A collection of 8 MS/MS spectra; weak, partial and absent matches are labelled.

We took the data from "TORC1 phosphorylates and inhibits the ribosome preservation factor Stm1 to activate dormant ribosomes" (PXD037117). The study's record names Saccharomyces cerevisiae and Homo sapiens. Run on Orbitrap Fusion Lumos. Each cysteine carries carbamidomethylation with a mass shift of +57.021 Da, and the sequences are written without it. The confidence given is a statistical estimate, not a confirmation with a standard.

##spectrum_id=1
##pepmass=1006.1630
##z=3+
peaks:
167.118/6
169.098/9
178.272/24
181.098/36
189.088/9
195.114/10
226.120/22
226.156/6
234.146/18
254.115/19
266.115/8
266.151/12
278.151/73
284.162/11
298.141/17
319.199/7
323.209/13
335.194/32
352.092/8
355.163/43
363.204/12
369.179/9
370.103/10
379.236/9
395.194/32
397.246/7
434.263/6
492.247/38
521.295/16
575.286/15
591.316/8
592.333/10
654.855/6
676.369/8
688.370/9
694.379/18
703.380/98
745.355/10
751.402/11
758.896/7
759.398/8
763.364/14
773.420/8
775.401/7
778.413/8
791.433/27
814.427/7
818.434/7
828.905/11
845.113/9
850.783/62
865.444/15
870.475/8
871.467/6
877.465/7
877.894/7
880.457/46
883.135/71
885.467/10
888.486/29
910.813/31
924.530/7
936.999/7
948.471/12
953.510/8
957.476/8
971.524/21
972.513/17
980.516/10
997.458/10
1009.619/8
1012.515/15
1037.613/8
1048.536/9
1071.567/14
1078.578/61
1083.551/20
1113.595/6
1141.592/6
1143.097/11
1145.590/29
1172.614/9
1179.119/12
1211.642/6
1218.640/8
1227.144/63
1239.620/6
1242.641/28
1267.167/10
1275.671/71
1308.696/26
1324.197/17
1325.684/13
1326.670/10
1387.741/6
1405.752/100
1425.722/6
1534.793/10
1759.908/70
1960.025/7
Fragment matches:
  234.146 y2 +SK
  335.194 y3 +T
  434.263 y4 +V
  521.295 y5 +S
  592.333 y6 +A
  778.413 y7 +W
  865.444 y8 +S
  1012.515 y9 +F
  1083.551 y10 +A
  1211.642 y11 +K
  1308.696 y12 +P
  654.855 y12(2+)
  1405.752 y13 +P
  703.380 y13(2+)
  1534.793 y14 +E
  1759.908 y16 +PQ
  880.457 y16(2+)
  936.999 y17(2+) +L
  1960.025 y18 +S
  980.516 y18(2+)
  1078.578 y20(2+) +PV
  1143.097 y21(2+) +E
  1227.144 y23(2+) +PA
  1275.671 y24(2+) +P
  1324.197 y25(2+) +P
  883.135 y25(3+)
  189.088 b2 +ST
  370.103 b3 +T[+79.9663]
  1387.741 y13-H2O
  694.379 y13-H2O(2+)
  758.896 y14-H2O(2+)
  1218.640 y23-NH3(2+)
  1267.167 y24-NH3(2+)
  352.092 b3-H2O
  369.179 b4-H3PO4
  763.364 b8-H3PO4
  167.118 internal PP-CO
  169.098 internal PA
  195.114 internal PP
  226.120 internal PQ
  226.156 internal PK
  266.151 internal PPA
  284.162 internal PVS
  298.141 internal PAE
  323.209 internal PPK
  355.163 internal PQE
  363.204 internal PPPA
  395.194 internal PPAE
  397.246 internal PVSL
  492.247 internal PPPAE
  591.316 internal PPAEPV
  759.398 y14-H2O(2+) 13C
Assignment: STT[+79.9663]PPPAEPVSLPQEPPKAFSWASVTSK
Certainty: 70%
Also possible: S[+79.9663]TTPPPAEPVSLPQEPPKAFSWASVTSK 25%
Localization is not certain.

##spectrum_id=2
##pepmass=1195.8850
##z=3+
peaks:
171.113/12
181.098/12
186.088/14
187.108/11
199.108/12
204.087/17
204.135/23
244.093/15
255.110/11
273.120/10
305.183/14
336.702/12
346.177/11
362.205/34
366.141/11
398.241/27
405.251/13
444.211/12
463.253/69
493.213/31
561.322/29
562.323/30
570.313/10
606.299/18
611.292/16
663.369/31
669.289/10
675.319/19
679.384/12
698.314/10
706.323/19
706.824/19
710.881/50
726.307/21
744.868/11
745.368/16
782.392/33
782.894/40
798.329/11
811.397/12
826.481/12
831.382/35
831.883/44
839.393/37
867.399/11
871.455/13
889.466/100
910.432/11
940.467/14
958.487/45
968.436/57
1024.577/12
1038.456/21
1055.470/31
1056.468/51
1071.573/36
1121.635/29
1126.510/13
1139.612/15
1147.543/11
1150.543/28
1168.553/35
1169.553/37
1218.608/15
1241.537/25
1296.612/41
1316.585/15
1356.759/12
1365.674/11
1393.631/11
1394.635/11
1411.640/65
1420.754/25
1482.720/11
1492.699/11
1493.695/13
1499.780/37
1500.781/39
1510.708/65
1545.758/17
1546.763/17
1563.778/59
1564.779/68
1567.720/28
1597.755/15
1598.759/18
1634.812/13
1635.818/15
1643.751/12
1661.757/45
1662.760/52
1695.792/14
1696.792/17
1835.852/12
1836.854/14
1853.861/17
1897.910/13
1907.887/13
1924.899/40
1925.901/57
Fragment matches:
  204.135 y2 +GK
  305.183 y3 +T
  362.205 y4 +G
  463.253 y5 +T
  562.323 y6 +V
  663.369 y7 +T
  889.466 y9 +PE
  1056.468 y10 +S[+79.9663]
  1169.553 y11 +I
  1316.585 y12 +M[+15.9949]
  1661.757 y15 +PTF
  831.382 y15(2+)
  171.113 b2 +GI
  726.307 b7
  839.393 b8 +L
  968.436 b9 +E
  1055.470 b10 +S
  1168.553 b11 +L
  1296.612 b12 +Q
  1411.640 b13 +D
  706.323 b13(2+)
  1510.708 b14 +V
  1567.720 b15 +G
  1695.792 b16 +Q
  1853.861 b18 +SA
  1924.899 b19 +A
  187.108 y2-NH3
  871.455 y9-H2O
  958.487 y10-H3PO4
  1071.573 y11-H3PO4
  1218.608 y12-H3PO4
  1365.674 y13-H3PO4
  1563.778 y15-H3PO4
  1597.755 y15-CH4SO
  1643.751 y15-H2O
  782.392 y15-H3PO4(2+)
  1634.812 y16-H3PO4
  1150.543 b11-H2O
  1393.631 b13-H2O
  1492.699 b14-H2O
  1835.852 b18-H2O
  698.314 a7
  811.397 a8
  1482.720 a14
  181.098 internal PT-H2O
  186.088 internal GQ
  199.108 internal PT
  244.093 internal QD
  255.110 internal GQS-H2O
  273.120 internal GQS
  346.177 internal PTF
  444.211 internal SLQD
  493.213 internal PTFM[+15.9949]
  606.299 internal PTFM[+15.9949]I
  706.824 b13(2+) 13C
  782.894 y15-H3PO4(2+) 13C
  831.883 y15(2+) 13C
  1394.635 b13-H2O 13C
  1493.695 b14-H2O 13C
  1564.779 y15-H3PO4 13C
  1598.759 y15-CH4SO 13C
  1635.818 y16-H3PO4 13C
  1662.760 y15 13C
  1696.792 b16 13C
  1836.854 b18-H2O 13C
  1925.901 b19 13C
Assignment: GISEDSHLESLQDVGQSAAPTFM[+15.9949]IS[+79.9663]PETVTGTGK
Certainty: 99%

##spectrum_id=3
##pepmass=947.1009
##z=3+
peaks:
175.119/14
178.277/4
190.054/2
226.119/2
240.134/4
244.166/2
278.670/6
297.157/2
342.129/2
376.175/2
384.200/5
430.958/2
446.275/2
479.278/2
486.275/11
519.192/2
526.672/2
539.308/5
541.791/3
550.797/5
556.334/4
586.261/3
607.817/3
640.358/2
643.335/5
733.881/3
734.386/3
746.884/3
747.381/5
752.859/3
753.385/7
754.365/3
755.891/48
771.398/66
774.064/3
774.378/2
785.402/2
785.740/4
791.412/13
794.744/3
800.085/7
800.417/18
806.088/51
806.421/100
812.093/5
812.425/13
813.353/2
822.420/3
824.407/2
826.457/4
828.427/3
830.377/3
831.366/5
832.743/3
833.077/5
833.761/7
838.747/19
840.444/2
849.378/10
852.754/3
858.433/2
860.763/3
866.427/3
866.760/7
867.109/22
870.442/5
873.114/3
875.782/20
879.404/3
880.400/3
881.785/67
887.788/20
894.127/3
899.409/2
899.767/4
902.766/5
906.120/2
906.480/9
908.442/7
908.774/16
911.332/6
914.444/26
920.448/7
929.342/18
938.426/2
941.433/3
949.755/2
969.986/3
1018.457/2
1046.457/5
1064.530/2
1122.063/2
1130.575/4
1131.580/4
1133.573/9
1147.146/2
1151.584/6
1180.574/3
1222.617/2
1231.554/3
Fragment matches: no assignments
Assignment: unassigned

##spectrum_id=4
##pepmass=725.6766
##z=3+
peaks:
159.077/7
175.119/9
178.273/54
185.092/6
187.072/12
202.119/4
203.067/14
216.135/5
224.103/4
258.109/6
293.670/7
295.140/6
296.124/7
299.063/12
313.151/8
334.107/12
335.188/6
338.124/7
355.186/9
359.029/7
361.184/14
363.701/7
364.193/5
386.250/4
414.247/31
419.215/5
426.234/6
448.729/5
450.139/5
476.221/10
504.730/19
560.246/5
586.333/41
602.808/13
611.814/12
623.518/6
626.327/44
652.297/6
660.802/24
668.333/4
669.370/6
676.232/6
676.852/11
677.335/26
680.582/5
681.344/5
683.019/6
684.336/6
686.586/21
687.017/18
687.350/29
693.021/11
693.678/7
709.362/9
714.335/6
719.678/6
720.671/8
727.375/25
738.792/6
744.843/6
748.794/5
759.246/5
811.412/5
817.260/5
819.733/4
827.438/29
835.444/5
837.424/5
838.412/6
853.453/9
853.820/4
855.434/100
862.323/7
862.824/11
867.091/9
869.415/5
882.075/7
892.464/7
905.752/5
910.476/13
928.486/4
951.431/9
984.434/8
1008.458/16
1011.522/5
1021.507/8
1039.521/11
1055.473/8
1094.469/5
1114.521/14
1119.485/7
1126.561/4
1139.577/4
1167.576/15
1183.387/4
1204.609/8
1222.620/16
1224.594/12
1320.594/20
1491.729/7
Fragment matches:
  175.119 y1 +R
  361.184 y3 +GE
  586.333 y5 +PK
  293.670 y5(2+)
  951.431 y8 +PST[+79.9663]
  476.221 y8(2+)
  1008.458 y9 +G
  504.730 y9(2+)
  1320.594 y12 +PSQ
  660.802 y12(2+)
  414.247 b4
  626.327 b6 +PD
  727.375 b7 +T
  364.193 b7(2+)
  855.434 b8 +Q
  1039.521 b10 +PS
  1167.576 b11 +Q
  1224.594 b12 +G
  669.370 y6-H3PO4
  335.188 y6-H3PO4(2+)
  853.453 y8-H3PO4
  910.476 y9-H3PO4
  1119.485 y10-NH3
  560.246 y10-NH3(2+)
  1222.620 y12-H3PO4
  611.814 y12-H3PO4(2+)
  709.362 b7-H2O
  355.186 b7-H2O(2+)
  837.424 b8-H2O
  838.412 b8-NH3
  419.215 b8-H2O(2+)
  1021.507 b10-H2O
  1491.729 b15-H3PO4
  386.250 a4
  827.438 a8
  1011.522 a10
  1139.577 a11
  693.021 precursor-H3PO4(3+)
  719.678 precursor-H2O(3+)
  159.077 internal GE-CO
  185.092 internal PS
  187.072 internal GE
  295.140 internal QPS-H2O
  313.151 internal QPS
Assignment: RGSLPDTQPSQGPST[+79.9663]PKGER
Certainty: 85%
Also possible: RGSLPDTQPSQGPS[+79.9663]TPKGER 10%
Localization is not certain.

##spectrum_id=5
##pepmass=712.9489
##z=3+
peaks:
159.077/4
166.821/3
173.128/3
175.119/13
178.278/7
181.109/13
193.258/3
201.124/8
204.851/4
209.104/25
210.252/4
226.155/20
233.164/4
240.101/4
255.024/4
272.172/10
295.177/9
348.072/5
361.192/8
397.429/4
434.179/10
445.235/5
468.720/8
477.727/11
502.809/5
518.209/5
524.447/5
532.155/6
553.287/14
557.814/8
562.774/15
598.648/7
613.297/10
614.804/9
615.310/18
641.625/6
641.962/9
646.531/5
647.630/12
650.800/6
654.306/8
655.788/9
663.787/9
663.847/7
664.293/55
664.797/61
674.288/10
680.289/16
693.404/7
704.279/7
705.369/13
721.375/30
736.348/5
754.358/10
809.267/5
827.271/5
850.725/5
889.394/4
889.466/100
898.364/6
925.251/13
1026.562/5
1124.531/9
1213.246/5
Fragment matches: no assignments
Assignment: not identified

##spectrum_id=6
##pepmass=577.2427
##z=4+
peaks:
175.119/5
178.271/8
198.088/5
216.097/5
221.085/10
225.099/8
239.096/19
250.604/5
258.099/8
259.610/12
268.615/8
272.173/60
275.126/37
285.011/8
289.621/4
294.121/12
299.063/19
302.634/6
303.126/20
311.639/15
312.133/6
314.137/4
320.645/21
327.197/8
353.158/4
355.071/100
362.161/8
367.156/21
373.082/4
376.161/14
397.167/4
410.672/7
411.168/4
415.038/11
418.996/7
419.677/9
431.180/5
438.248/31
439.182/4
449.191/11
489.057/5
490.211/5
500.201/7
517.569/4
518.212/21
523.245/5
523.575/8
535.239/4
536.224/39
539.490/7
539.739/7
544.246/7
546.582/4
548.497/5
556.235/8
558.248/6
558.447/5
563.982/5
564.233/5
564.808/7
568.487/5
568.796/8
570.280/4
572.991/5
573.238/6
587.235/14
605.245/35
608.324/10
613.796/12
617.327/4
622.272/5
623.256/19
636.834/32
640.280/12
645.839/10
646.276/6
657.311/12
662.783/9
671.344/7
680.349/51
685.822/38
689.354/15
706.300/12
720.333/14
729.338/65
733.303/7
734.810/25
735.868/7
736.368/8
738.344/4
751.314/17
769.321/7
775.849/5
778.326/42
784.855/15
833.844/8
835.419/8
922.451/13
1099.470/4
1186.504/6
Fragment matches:
  175.119 y1 +R
  272.173 y2 +P
  662.783 y10(2+)
  706.300 y11(2+) +S
  734.810 y12(2+) +G
  490.211 y12(3+)
  778.326 y13(2+) +S
  275.126 b2 +HH
  362.161 b3 +S
  449.191 b4 +S
  225.099 b4(2+)
  536.224 b5 +S
  268.615 b5(2+)
  623.256 b6 +S
  312.133 b6(2+)
  751.314 b7 +Q
  376.161 b7(2+)
  419.677 b8(2+) +S
  438.248 y4-H3PO4
  570.280 y9-H3PO4(2+)
  613.796 y10-H3PO4(2+)
  657.311 y11-H3PO4(2+)
  685.822 y12-H3PO4(2+)
  729.338 y13-H3PO4(2+)
  769.321 y13-H2O(2+)
  833.844 y14-NH3(2+)
  431.180 b4-H2O
  518.212 b5-H2O
  259.610 b5-H2O(2+)
  605.245 b6-H2O
  303.126 b6-H2O(2+)
  733.303 b7-H2O
  367.156 b7-H2O(2+)
  410.672 b8-H2O(2+)
  411.168 b8-NH3(2+)
  572.991 precursor-NH3(4+)
  198.088 internal SQ-H2O
  216.097 internal SQ
  573.238 precursor-NH3(4+) 13C
Assignment: HHSSSSQSGSSIQRHS[+79.9663]PS[+79.9663]PR
Certainty: 98%

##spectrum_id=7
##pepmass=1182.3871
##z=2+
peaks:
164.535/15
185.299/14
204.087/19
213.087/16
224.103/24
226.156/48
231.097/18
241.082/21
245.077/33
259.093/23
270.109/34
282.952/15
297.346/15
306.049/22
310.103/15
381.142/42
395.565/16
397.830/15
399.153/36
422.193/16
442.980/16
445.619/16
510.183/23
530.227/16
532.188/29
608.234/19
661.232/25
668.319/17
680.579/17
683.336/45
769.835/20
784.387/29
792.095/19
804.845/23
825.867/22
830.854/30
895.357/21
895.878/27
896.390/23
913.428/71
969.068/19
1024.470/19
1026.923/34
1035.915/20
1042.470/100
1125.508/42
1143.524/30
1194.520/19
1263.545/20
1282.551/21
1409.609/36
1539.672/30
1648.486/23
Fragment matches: no assignments
Assignment: no confident match

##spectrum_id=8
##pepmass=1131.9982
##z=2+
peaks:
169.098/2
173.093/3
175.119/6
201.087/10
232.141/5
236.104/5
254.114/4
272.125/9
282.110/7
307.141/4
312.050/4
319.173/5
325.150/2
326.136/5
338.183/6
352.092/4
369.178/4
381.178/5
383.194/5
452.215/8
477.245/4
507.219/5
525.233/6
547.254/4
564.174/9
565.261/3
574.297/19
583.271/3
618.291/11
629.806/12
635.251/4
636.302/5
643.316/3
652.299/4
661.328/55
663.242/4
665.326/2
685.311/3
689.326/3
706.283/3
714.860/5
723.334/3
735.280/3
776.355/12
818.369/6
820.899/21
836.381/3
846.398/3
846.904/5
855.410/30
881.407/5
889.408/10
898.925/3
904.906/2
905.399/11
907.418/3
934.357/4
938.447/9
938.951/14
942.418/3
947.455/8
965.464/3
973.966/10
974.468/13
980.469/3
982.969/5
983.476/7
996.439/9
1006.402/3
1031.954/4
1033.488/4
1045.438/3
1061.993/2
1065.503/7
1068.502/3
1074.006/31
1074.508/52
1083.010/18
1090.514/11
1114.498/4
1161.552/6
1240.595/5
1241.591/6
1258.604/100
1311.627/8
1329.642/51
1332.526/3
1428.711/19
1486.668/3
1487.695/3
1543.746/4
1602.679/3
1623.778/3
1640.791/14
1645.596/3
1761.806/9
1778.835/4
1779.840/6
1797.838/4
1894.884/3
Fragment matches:
  175.119 y1 +R
  232.141 y2 +G
  319.173 y3 +S
  477.245 y5 +SA
  574.297 y6 +P
  661.328 y7 +S
  776.355 y8 +D
  905.399 y9 +E
  1033.488 y10 +K
  1090.514 y11 +G
  1161.552 y12 +A
  1258.604 y13 +P
  629.806 y13(2+)
  1329.642 y14 +A
  665.326 y14(2+)
  1428.711 y15 +V
  714.860 y15(2+)
  1543.746 y16 +D
  1640.791 y17 +P
  820.899 y17(2+)
  996.439 y20(2+) +PSS[+79.9663]
  1031.954 y21(2+) +A
  201.087 b2 +AE
  272.125 b3 +A
  369.178 b4 +P
  934.357 b9
  1602.679 b16
  643.316 y7-H2O
  1240.595 y13-H2O
  1311.627 y14-H2O
  1623.778 y17-NH3
  855.410 y18-H3PO4(2+)
  898.925 y19-H3PO4(2+)
  947.455 y20-H3PO4(2+)
  982.969 y21-H3PO4(2+)
  254.114 b3-H2O
  525.233 b6-H3PO4
  836.381 b9-H3PO4
  907.418 b10-H3PO4
  173.093 a2
  1083.010 precursor-H3PO4(2+)
  169.098 internal AP
  352.092 internal PSS[+79.9663]
  383.194 internal PDVA
  564.174 internal PSS[+79.9663]PD
  663.242 internal PSS[+79.9663]PDV
  983.476 y21-H3PO4(2+) 13C
  1241.591 y13-H2O 13C
Assignment: AEAPSS[+79.9663]PDVAPAGKEDSPSASGR
Certainty: 98%